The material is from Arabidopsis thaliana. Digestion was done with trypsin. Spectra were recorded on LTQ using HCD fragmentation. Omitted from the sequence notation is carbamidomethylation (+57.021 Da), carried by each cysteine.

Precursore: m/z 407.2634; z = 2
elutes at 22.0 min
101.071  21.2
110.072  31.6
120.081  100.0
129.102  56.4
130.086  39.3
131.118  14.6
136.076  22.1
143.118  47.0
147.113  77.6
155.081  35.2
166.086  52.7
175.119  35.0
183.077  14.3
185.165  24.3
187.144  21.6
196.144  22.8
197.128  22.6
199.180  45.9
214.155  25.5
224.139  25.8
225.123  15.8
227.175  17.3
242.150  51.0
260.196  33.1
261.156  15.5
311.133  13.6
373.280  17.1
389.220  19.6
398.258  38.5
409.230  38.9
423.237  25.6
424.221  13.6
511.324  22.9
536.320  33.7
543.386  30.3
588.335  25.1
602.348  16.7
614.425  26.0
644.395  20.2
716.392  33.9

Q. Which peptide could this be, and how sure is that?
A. QAAGLLLK - 0.99

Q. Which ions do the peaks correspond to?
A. 101.071 is a1; 129.102 is y1-H2O; 130.086 is y1-NH3; 147.113 is y1; 183.077 is b2-NH3; 242.150 is int. AGL; 260.196 is y2; 311.133 is b4-NH3; 373.280 is y3; 398.258 is p-H2O++; 423.237 is b5-H2O; 424.221 is b5-NH3; 536.320 is b6-H2O; 543.386 is y5; 614.425 is y6

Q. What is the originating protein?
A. Transportin-1 (TRN1, Q8H0U4), residues 70 to 77 (not unique: other genes encoding it, 2).

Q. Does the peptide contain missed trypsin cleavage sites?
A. It has none.

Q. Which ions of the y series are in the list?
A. y1, y2, y3, y5 and y6.

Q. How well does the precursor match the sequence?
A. Calculated m/z 407.2633 implies an error of +0.3 ppm.